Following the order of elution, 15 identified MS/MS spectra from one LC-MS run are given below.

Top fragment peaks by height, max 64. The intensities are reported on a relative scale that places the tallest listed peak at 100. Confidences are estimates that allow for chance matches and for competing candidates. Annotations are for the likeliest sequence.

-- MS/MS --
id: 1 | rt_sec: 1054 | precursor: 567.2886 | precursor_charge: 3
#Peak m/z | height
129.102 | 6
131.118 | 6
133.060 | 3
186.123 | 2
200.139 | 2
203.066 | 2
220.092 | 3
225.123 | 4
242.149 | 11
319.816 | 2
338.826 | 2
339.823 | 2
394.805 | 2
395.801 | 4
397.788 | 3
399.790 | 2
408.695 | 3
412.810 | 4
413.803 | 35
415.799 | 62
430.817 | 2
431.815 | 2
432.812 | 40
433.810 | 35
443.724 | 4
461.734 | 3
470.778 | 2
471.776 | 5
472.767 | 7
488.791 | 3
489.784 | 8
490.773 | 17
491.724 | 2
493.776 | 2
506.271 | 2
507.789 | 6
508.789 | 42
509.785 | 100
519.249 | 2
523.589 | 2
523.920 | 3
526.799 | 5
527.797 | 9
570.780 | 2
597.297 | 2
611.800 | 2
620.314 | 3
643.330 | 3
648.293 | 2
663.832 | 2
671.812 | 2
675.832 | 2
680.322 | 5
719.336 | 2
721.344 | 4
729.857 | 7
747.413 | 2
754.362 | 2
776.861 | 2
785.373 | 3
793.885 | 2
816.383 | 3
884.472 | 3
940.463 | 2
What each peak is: 133.060 is y(1), 203.066 is y(2)-NH3, 220.092 is y(2), 225.123 is b(2)-NH3, 242.149 is b(2), 408.695 is y(8)++, 519.249 is y(5), 648.293 is y(6), 671.812 is y(12)-NH3++, 680.322 is y(12)++, 719.336 is y(7), 721.344 is y(13)-NH3++, 729.857 is y(13)++, 747.413 is b(6), 785.373 is y(14)-NH3++, 793.885 is y(14)++, 816.383 is y(8), 884.472 is b(7)
Putative peptide: IQVYSRHPAENGKSN
Confidence: high
Other contenders: nothing close
Modifications: none
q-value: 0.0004
Protein's organism: Homo sapiens

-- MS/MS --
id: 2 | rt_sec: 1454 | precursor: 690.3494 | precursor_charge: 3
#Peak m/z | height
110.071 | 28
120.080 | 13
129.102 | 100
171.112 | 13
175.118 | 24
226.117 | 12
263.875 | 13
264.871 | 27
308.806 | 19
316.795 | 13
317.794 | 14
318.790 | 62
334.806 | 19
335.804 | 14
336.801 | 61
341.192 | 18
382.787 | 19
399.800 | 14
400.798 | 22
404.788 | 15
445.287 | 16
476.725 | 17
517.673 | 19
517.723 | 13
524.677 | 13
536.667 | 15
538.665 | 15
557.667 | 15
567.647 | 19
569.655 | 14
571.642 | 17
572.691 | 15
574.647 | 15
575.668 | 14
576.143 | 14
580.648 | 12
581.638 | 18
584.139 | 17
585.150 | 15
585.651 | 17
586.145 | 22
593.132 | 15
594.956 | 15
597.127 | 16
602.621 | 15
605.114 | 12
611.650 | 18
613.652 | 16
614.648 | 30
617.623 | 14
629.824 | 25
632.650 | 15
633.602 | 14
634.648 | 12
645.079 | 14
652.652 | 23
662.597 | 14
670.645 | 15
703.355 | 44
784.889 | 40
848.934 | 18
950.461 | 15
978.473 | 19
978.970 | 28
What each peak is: 110.071 is Imm-H, 120.080 is Imm-F, 171.112 is b(2), 175.118 is y(1), 445.287 is y(4), 629.824 is y(11)++, 652.652 is y(17)+++, 703.355 is y(12)++, 784.889 is y(13)++, 848.934 is y(14)++, 978.473 is y(17)++, 978.970 is y(17)++ M+1
Putative peptide: IGSDKYFHARGNYDAAKR
Confidence: high
Other contenders: nothing close
Modifications: none
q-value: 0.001

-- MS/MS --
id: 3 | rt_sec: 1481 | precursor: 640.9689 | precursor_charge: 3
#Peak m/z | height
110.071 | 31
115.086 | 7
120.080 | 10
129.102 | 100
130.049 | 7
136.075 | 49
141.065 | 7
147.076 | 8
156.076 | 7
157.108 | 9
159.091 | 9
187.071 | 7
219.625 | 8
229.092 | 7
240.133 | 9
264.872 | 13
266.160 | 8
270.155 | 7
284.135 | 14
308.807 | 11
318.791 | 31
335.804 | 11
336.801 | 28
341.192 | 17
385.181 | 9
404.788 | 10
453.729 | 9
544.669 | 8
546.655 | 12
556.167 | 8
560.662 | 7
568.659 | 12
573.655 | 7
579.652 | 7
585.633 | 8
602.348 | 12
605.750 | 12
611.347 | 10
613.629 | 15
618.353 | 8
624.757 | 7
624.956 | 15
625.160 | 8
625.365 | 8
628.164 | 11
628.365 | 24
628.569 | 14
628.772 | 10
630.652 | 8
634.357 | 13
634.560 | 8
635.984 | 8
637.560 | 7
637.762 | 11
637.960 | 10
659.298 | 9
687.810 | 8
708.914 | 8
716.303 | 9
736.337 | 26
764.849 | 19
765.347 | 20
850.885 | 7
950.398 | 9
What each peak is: 110.071 is Imm-H, 130.049 is y(1)-NH3, 136.075 is Imm-Y, 147.076 is y(1), 187.071 is b(2), 284.135 is y(2), 385.181 is y(3), 716.303 is y(6), 950.398 is y(8)
Putative peptide: ADYEKHKVYACEVTHQ
Confidence: high
Other contenders: nothing close
Modifications: none
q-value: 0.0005

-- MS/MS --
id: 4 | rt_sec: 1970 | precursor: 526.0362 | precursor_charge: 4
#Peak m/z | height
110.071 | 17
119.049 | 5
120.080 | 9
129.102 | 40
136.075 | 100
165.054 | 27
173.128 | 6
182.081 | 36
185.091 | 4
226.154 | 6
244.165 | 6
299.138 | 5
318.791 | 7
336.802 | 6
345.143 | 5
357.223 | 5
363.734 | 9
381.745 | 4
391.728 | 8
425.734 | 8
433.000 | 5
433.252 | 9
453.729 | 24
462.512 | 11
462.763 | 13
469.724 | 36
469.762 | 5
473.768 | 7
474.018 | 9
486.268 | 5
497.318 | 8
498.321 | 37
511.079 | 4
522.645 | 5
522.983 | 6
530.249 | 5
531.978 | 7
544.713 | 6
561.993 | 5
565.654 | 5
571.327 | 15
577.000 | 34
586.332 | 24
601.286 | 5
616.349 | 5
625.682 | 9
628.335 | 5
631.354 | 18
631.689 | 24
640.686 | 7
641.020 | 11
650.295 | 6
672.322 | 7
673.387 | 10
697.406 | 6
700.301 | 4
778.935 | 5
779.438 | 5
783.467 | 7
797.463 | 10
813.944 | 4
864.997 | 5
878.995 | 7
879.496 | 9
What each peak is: 120.080 is Imm-F, 136.075 is Imm-Y, 182.081 is y(1), 345.143 is y(2), 357.223 is b(3), 486.268 is b(4), 531.978 is b(13)+++, 586.332 is b(14)+++, 640.686 is b(15)+++, 641.020 is b(15)+++ M+1, 697.406 is b(11)++, 797.463 is b(13)++, 878.995 is b(14)++, 879.496 is b(14)++ M+1
Putative peptide: IRSEFKRKYGKSLYYY
Confidence: high
Other contenders: nothing close
Modifications: none
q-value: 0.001

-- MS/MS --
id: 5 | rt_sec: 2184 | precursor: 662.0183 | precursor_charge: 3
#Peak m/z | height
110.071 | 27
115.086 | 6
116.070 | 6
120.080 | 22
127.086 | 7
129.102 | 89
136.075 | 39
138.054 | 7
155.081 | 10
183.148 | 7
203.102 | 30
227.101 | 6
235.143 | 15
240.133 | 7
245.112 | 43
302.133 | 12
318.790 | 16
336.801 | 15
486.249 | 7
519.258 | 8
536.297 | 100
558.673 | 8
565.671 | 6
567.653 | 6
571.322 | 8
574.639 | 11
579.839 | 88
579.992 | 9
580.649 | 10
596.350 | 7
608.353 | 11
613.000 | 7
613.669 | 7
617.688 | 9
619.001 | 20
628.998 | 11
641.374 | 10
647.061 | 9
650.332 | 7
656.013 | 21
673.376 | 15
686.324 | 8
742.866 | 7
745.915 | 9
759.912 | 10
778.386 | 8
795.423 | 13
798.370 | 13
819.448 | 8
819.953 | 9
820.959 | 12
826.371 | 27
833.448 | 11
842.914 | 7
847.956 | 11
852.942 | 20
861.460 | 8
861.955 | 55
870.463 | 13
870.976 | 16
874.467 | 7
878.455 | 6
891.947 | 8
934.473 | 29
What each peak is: 120.080 is Imm-F, 127.086 is int GP-CO, 136.075 is Imm-Y, 155.081 is int GP, 227.101 is y(2)-H2O, 235.143 is a(2), 245.112 is y(2), 302.133 is y(3), 536.297 is y(13)+++, 571.322 is y(10)-NH3++, 574.639 is y(14)+++, 579.839 is y(10)++, 656.013 is parent-H2O+++, 759.912 is b(12)-NH3++, 795.423 is y(13)-NH3++, 798.370 is a(6), 826.371 is b(6), 833.448 is b(13)-NH3++, 852.942 is y(14)-NH3++, 861.460 is y(14)++, 861.955 is b(14)-NH3++, 870.463 is b(14)++, 874.467 is y(8), 934.473 is y(15)-NH3++
Putative peptide: VYDYREKRARVVFGPE
Confidence: high
Other contenders: nothing close
Modifications: none
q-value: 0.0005
Protein's organism: Homo sapiens

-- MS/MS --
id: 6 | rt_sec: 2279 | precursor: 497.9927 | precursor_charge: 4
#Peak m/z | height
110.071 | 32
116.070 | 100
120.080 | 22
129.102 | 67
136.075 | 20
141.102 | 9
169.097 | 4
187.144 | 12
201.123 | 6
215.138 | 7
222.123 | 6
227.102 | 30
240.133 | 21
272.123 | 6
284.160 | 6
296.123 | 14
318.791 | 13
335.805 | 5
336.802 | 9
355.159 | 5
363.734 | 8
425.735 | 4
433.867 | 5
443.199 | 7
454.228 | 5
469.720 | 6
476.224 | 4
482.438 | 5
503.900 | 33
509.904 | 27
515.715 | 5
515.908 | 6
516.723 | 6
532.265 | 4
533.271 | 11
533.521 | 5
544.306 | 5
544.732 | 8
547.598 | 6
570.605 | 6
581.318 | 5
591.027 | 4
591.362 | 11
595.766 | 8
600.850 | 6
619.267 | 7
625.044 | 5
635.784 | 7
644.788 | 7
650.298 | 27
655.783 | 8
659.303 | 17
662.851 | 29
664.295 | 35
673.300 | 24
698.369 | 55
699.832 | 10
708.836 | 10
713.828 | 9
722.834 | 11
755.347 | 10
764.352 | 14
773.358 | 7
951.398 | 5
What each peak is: 110.071 is Imm-H, 116.070 is y(1), 136.075 is Imm-Y, 227.102 is y(2)-NH3, 240.133 is b(2)-H2O, 355.159 is b(3)-H2O, 515.908 is b(13)+++, 595.766 is b(10)-H2O++, 664.295 is b(11)-H2O++, 673.300 is b(11)++, 713.828 is b(12)-H2O++, 722.834 is b(12)++, 764.352 is b(13)-H2O++, 773.358 is b(13)++
Putative peptide: EKDEYACRVNHVTLSQP
Confidence: high
Other contenders: nothing close
Modifications: none
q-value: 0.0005
Protein's organism: Homo sapiens

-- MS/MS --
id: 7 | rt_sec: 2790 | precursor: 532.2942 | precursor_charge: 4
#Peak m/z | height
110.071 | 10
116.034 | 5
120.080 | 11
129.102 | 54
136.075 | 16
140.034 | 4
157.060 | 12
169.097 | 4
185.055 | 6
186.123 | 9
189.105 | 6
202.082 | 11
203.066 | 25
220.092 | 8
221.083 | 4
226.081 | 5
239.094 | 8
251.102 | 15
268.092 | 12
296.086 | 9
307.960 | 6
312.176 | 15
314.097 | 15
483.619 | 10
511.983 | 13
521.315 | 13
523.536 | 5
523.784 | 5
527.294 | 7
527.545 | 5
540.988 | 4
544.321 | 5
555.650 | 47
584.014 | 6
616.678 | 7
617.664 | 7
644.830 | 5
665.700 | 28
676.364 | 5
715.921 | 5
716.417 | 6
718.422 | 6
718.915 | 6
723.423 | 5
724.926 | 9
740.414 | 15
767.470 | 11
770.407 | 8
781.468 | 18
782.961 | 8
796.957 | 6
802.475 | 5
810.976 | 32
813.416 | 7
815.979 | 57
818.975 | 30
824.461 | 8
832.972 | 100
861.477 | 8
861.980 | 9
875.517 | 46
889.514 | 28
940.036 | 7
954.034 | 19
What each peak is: 120.080 is Imm-F, 136.075 is Imm-Y, 169.097 is b(2)-NH3, 186.123 is b(2), 202.082 is y(2)-H2O, 203.066 is y(2)-NH3, 220.092 is y(2), 483.619 is b(12)+++, 521.315 is b(13)+++, 555.650 is b(14)+++, 715.921 is b(12)-H2O++, 716.417 is b(12)-NH3++, 724.926 is b(12)++, 781.468 is b(13)++, 824.461 is b(14)-NH3++, 832.972 is b(14)++, 889.514 is b(15)++, 954.034 is b(16)++
Putative peptide: GKKLRVFVYRNSLCIENS
Confidence: high
Other contenders: nothing close
Modifications: none
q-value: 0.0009
Protein's organism: Homo sapiens

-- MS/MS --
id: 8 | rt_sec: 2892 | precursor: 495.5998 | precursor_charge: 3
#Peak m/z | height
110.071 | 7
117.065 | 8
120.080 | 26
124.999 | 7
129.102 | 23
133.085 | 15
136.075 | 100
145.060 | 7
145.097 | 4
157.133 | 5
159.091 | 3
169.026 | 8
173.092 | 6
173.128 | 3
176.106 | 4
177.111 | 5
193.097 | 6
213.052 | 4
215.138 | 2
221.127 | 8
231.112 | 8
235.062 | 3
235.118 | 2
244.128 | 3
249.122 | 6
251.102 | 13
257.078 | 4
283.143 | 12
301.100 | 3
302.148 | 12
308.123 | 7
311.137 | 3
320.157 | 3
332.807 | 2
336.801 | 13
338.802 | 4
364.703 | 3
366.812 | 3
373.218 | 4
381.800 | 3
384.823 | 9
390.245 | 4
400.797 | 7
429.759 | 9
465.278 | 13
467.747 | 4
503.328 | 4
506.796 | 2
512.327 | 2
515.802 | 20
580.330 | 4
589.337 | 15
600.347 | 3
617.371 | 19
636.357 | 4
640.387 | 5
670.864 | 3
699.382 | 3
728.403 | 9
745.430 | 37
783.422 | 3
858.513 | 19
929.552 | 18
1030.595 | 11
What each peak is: 117.065 is a(2), 120.080 is Imm-F, 136.075 is Imm-Y, 145.060 is b(2), 145.097 is int TA-CO, 173.092 is int TA, 221.127 is int FT-CO, 231.112 is int FT-H2O, 249.122 is int FT, 283.143 is int YF-CO, 302.148 is int FTA-H2O, 308.123 is b(3), 311.137 is int YF, 320.157 is int FTA, 364.703 is y(6)-NH3++, 373.218 is y(6)++, 390.245 is y(3), 429.759 is y(7)++, 465.278 is y(8)++, 503.328 is y(4), 506.796 is y(9)-H2O++, 512.327 is int NLRK, 515.802 is y(9)++, 580.330 is y(10)-H2O++, 589.337 is y(10)++, 600.347 is y(5)-NH3, 617.371 is y(5), 670.864 is y(11)++, 699.382 is y(12)++, 728.403 is y(6)-NH3, 745.430 is y(6), 858.513 is y(7), 929.552 is y(8), 1030.595 is y(9)
Putative peptide: SGYFTAIQNLRKS
Confidence: very high
Other contenders: nothing close
Modifications: none
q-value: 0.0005
Protein's organism: Homo sapiens

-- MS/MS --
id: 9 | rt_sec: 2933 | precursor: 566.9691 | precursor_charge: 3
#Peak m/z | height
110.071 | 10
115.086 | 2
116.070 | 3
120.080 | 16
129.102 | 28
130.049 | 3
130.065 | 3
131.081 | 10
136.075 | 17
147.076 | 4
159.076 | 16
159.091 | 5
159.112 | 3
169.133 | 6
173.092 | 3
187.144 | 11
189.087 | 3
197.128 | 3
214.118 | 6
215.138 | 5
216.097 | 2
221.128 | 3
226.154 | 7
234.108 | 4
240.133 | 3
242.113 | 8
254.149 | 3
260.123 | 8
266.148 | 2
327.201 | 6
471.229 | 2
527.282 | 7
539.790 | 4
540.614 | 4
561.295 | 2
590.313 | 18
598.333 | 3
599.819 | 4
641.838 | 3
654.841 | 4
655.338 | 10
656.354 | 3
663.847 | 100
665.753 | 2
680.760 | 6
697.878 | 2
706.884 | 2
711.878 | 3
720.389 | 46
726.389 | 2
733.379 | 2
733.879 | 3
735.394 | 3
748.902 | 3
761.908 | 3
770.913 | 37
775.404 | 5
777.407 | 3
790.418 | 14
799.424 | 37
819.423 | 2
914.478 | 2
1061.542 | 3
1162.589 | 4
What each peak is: 120.080 is Imm-F, 130.049 is y(1)-NH3, 131.081 is a(2), 147.076 is y(1), 159.076 is b(2), 187.144 is int TI-CO, 197.128 is int TI-H2O, 215.138 is int TI, 216.097 is y(2)-H2O, 234.108 is y(2), 242.113 is b(3)-H2O, 260.123 is b(3), 539.790 is y(9)++, 561.295 is parent-NH3+++, 590.313 is y(10)++, 654.841 is y(11)-H2O++, 655.338 is y(11)-NH3++, 663.847 is y(11)++, 711.878 is y(12)-NH3++, 720.389 is y(12)++, 761.908 is y(13)-H2O++, 770.913 is y(13)++, 775.404 is y(7), 790.418 is y(14)-H2O++, 799.424 is y(14)++, 914.478 is y(8)-NH3, 1061.542 is y(9)-NH3, 1162.589 is y(10)-NH3
Putative peptide: TGTIFTFRSARLNSQ
Confidence: very high
Other contenders: nothing close
Modifications: none
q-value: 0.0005
Protein's organism: Homo sapiens

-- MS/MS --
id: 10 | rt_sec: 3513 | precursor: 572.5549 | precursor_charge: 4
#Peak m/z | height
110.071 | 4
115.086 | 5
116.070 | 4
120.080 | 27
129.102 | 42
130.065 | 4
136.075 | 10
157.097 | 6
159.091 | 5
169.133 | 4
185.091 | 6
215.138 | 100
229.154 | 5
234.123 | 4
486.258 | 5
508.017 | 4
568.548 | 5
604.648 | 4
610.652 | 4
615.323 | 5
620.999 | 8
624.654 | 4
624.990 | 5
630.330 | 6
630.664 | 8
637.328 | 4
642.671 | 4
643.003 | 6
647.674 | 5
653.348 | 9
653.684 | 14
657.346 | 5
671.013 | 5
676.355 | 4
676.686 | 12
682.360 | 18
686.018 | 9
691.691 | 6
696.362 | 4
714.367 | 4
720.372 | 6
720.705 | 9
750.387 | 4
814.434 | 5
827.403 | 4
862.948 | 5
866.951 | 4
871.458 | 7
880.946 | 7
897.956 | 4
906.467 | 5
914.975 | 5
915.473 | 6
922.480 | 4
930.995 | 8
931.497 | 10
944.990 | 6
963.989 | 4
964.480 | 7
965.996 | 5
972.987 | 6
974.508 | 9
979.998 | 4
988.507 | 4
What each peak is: 120.080 is Imm-F, 159.091 is Imm-W, 215.138 is y(2), 630.330 is y(10)++, 657.346 is b(10)++, 691.691 is b(16)+++, 720.372 is y(17)+++, 720.705 is y(17)+++ M+1, 750.387 is b(11)++, 814.434 is b(12)++, 862.948 is b(13)-NH3++, 871.458 is b(13)++, 944.990 is b(14)++, 974.508 is y(8)
Putative peptide: KWDRELISERWKNFPSPV
Confidence: high
Other contenders: nothing close
Modifications: none
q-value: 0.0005
Protein's organism: Homo sapiens

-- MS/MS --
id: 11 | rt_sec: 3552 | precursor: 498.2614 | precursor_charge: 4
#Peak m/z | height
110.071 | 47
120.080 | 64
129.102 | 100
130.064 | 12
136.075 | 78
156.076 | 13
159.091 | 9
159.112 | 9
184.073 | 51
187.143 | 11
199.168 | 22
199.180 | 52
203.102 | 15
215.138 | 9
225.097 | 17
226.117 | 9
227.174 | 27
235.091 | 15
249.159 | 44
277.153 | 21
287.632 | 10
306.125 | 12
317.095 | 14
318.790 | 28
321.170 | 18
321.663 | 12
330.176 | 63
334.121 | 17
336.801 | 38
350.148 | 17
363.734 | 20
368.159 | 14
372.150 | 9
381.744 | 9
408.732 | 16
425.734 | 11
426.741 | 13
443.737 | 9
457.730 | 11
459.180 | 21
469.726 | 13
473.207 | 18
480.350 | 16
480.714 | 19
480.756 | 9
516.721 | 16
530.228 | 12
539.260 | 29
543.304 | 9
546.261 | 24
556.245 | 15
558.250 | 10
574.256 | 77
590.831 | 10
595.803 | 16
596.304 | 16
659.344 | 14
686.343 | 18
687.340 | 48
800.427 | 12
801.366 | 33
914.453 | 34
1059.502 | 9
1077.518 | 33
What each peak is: 110.071 is Imm-H, 136.075 is Imm-Y, 235.091 is y(2), 287.632 is b(5)++, 372.150 is y(3), 457.730 is y(8)++, 459.180 is y(4), 473.207 is b(4), 539.260 is y(9)++, 546.261 is a(5), 556.245 is b(5)-H2O, 558.250 is y(5), 574.256 is b(5), 595.803 is y(10)++, 596.304 is y(10)++ M+1, 659.344 is a(6), 686.343 is y(6), 687.340 is b(6), 800.427 is b(7), 801.366 is y(7), 914.453 is y(8), 1059.502 is y(9)-H2O, 1077.518 is y(9)
Putative peptide: SDRNTLIIYLDKVSHSE
Confidence: very high
Other contenders: nothing close
Modifications: none
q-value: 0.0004
Protein's organism: Homo sapiens

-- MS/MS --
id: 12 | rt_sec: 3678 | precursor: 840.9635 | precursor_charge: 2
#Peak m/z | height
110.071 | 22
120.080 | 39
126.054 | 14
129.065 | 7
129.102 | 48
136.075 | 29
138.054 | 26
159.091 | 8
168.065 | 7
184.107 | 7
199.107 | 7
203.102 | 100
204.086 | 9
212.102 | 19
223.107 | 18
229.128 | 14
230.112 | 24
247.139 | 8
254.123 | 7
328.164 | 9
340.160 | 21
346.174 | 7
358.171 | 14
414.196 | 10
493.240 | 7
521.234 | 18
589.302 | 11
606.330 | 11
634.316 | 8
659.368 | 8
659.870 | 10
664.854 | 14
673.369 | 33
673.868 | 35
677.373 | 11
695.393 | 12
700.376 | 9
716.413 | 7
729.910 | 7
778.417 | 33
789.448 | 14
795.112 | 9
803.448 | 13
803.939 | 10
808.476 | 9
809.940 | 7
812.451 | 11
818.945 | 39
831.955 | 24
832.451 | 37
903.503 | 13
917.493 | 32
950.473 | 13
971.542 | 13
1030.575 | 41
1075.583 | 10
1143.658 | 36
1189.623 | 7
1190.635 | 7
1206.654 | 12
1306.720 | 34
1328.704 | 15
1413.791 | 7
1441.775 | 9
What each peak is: 120.080 is Imm-F, 129.065 is b(2), 136.075 is Imm-Y, 212.102 is b(3)-H2O, 223.107 is y(2), 230.112 is b(3), 340.160 is b(4)-H2O, 358.171 is b(4), 493.240 is a(5), 521.234 is b(5), 589.302 is y(5)-NH3, 606.330 is y(5), 634.316 is b(6), 664.854 is b(12)-NH3++, 673.369 is b(12)++, 673.868 is b(12)++ M+1, 677.373 is y(6), 729.910 is b(13)++, 778.417 is y(7), 803.448 is b(14)++, 831.955 is parent-H2O++, 832.451 is parent-NH3++, 903.503 is b(8), 917.493 is y(8)-NH3, 1030.575 is y(9)-NH3, 1075.583 is b(10), 1143.658 is y(10)-NH3, 1189.623 is b(11), 1190.635 is b(11) M+1, 1306.720 is y(11)-NH3, 1328.704 is b(12)-NH3, 1441.775 is b(13)-NH3
Putative peptide: AGTQYLLRTANRLFG
Confidence: very high
Other contenders: nothing close
Modifications: none
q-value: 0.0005
Protein's organism: Homo sapiens

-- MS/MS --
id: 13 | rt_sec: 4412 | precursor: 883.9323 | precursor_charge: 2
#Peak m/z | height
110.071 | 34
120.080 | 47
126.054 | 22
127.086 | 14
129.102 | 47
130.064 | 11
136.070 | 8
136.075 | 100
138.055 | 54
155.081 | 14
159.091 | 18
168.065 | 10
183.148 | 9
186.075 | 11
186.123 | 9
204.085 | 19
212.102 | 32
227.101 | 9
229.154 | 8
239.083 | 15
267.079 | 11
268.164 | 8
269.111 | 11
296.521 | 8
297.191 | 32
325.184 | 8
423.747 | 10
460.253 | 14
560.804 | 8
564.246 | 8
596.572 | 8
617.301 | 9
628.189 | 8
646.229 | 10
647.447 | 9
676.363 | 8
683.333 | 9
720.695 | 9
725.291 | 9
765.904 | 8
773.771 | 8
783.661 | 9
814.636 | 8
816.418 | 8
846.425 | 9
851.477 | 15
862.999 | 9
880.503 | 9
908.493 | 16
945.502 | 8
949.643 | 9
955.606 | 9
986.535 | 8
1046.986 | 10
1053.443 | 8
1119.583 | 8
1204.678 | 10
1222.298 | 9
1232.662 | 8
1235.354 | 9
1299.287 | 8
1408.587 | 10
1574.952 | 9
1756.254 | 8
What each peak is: 110.071 is Imm-H, 127.086 is a(2), 136.075 is Imm-Y, 155.081 is b(2), 212.102 is b(3), 268.164 is int PGL, 269.111 is y(2), 297.191 is a(4), 325.184 is b(4), 846.425 is y(15)-H2O++, 851.477 is b(8), 880.503 is a(9), 908.493 is b(9), 1053.443 is y(9), 1119.583 is b(11), 1204.678 is a(12), 1232.662 is b(12)
Putative peptide: GPGLYLIHGPNLYCYS
Confidence: very high
Other contenders: nothing close
Modifications: none
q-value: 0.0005
Protein's organism: Homo sapiens

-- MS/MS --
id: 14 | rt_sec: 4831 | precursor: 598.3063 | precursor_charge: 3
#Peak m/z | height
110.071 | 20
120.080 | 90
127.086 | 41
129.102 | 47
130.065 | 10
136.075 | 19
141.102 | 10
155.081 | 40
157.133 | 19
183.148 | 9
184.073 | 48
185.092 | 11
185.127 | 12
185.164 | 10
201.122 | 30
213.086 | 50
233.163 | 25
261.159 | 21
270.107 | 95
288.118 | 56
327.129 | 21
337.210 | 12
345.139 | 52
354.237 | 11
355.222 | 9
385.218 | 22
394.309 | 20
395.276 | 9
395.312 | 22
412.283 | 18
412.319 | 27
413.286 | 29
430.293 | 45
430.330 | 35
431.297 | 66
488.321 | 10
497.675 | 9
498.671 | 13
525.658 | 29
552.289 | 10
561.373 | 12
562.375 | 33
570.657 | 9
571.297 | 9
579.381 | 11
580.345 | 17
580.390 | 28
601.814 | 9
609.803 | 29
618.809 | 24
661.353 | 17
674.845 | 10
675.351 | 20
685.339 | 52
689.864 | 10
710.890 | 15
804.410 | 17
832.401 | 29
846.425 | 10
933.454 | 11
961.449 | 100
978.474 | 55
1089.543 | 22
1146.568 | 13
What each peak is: 120.080 is Imm-F, 201.122 is a(2), 270.107 is y(3)-H2O, 288.118 is y(3), 327.129 is y(4)-H2O, 345.139 is y(4), 385.218 is b(3), 488.321 is int KFLV, 571.297 is b(4), 609.803 is b(9)-H2O++, 618.809 is b(9)++, 675.351 is b(10)++, 685.339 is b(5), 804.410 is a(6), 832.401 is b(6), 933.454 is a(7), 961.449 is b(7), 1089.543 is b(8)
Putative peptide: DIRWNFEKFLVGPDG
Confidence: very high
Other contenders: nothing close
Modifications: none
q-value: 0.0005

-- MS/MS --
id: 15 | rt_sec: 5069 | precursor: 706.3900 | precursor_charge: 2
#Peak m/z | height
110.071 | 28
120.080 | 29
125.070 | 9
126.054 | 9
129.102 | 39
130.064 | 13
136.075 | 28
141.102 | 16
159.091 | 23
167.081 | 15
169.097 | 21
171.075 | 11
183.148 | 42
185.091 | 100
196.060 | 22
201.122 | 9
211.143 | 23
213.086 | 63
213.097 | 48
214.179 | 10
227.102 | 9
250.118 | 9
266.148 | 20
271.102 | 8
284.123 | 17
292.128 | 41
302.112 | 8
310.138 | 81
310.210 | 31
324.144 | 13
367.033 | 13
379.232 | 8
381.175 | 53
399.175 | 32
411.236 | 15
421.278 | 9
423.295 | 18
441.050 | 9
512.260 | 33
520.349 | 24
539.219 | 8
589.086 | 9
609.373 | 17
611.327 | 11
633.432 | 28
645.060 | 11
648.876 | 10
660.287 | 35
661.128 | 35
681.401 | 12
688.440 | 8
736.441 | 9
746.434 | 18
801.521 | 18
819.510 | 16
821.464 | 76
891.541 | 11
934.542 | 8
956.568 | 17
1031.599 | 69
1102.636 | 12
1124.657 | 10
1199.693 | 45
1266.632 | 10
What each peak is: 110.071 is Imm-H, 141.102 is int PA-CO, 159.091 is Imm-W, 169.097 is int PA, 183.148 is int PL-CO, 185.091 is a(2), 211.143 is int PL, 213.086 is b(2), 213.097 is y(2), 266.148 is int PPA, 292.128 is b(3)-H2O, 310.138 is b(3), 310.210 is int PLV, 324.144 is int WH, 379.232 is int PAPL, 381.175 is b(4), 399.175 is y(3), 411.236 is y(7)++, 421.278 is int PLPL, 423.295 is int LPLV, 512.260 is y(4), 520.349 is int PLPLV, 609.373 is int PLVIW, 611.327 is y(5), 633.432 is int PLPLVI, 648.876 is y(12)++, 746.434 is int PLVIWH, 821.464 is y(7), 934.542 is y(8), 1031.599 is y(9), 1102.636 is y(10)
Putative peptide: DPPAPLPLVIWHG
Confidence: very high
Other contenders: nothing close
Modifications: none
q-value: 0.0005
Protein's organism: Homo sapiens

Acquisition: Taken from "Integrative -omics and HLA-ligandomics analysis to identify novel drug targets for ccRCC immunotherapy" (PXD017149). Species of origin: Homo sapiens. Sample details: material: tumor tissue; clinical group: clear cell renal cell carcinoma; extract: HLA class II peptides (Tü39 and L243 immunoprecipitation). These peptides were analyzed without prior protease digestion. Fragmentation by HCD; spectra measured on LTQ Orbitrap.